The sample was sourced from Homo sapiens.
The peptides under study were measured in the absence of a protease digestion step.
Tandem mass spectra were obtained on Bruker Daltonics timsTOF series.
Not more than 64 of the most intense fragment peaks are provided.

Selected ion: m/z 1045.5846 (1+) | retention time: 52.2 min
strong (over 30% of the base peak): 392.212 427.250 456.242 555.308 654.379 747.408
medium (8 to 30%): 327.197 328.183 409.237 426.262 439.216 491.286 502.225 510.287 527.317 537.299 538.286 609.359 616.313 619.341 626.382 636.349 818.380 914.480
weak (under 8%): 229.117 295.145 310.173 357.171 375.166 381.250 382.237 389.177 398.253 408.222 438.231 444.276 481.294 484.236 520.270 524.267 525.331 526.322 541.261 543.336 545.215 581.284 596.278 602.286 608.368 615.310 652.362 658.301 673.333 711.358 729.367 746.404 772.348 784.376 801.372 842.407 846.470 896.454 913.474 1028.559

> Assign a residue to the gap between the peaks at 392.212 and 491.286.
Measured gap 99.074 versus residue mass 99.068: a match to valine (V).

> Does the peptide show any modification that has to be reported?
No reportable modification.

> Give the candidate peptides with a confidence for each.
EVVVQVPYL [secure]

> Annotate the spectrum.
- 229.117: b2
- 327.197: internal VVQ
- 328.183: b3
- 392.212: y3
- 409.237: b4-H2O
- 426.262: internal VVVQ
- 427.250: b4
- 491.286: y4
- 527.317: a5
- 537.299: b5-H2O
- 538.286: b5-NH3
- 555.308: b5
- 619.341: y5
- 626.382: a6
- 636.349: b6-H2O
- 654.379: b6
- 896.454: b8-H2O
- 914.480: b8
- 1028.559: parent-NH3
Further peaks fit a co-eluting peptide: DLPQSIGMW (1+, m/z 1046.49): b5 541.261, b7 711.358, y7 818.380, b8 842.407